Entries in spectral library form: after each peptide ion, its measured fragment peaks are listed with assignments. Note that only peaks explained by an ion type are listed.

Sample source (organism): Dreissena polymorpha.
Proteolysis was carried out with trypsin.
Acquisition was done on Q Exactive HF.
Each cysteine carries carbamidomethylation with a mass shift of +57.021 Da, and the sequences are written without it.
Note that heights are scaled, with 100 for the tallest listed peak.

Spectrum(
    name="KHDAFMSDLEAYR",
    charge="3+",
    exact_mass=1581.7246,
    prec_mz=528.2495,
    ms2=[(110.071, 29, "immonium H"), (120.081, 73, "immonium F"), (136.076, 100, "immonium Y"), (158.092, 14, "y1-17"), (175.119, 46, "y1"), (409.219, 38, "y3"), (538.259, 47, "y4"), (599.294, 14, "b5"), (651.347, 26, "y5"), (766.369, 18, "y6"), (853.402, 23, "y7")]
)
Confidence: firm

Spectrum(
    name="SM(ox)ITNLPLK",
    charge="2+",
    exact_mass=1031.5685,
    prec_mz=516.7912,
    ms2=[(84.081, 10, "immonium K-17"), (86.097, 100, "immonium L/I"), (129.102, 16, "y1-18"), (130.086, 12, "y1-17"), (147.113, 29, "y1"), (171.076, 15, "b2-64"), (235.075, 36, "b2"), (311.171, 6, "int. ITN-18"), (329.181, 10, "int. ITN"), (357.249, 47, "y3"), (484.792, 8, "parent-64^2+"), (685.423, 20, "y6"), (798.506, 30, "y7")]
)
Confidence: firm